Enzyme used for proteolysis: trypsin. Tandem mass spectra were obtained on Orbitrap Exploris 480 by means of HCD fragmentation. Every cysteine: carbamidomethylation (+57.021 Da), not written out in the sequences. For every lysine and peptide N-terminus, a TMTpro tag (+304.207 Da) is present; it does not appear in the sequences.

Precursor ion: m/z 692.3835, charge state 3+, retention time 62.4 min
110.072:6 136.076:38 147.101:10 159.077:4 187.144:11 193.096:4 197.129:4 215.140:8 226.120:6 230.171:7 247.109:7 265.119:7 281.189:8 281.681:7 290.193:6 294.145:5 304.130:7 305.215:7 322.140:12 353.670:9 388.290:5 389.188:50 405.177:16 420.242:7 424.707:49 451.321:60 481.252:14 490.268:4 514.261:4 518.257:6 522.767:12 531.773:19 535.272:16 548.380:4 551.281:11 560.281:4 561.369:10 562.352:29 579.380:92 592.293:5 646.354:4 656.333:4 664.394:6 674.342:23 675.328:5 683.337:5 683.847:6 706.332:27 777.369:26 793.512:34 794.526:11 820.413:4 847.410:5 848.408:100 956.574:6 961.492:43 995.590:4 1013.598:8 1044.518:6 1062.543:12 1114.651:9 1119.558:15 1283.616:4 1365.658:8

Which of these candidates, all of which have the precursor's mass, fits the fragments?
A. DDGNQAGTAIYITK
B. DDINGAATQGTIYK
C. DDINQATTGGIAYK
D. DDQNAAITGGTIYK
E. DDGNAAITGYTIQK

E = DDGNAAITGYTIQK.

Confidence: high
Ion assignments: b6 848.408, y2 579.380, y1 451.321, b7 961.492, Y immonium 136.076, y4 793.512, y2-NH3 562.352, b4 706.332, b5 777.369, b2 535.272, b9 1119.558, b8 1062.543, int(TGY) 322.140, int(IT-CO) 187.144, y4 isotope 794.526, y2-H2O 561.369, y7 1114.651, int(IT) 215.140, y6 1013.598, b11-H2O 1365.658, b1 420.242, y2-NH3++ 281.681, int(TGY-H2O) 304.130, whole tag 305.215, int(YT) 265.119, int(YT-H2O) 247.109, y2++ 290.193, y5 956.574, b3 592.293, int(TG) 159.077, int(IT-H2O) 197.129, a6 820.413, y6-H2O 995.590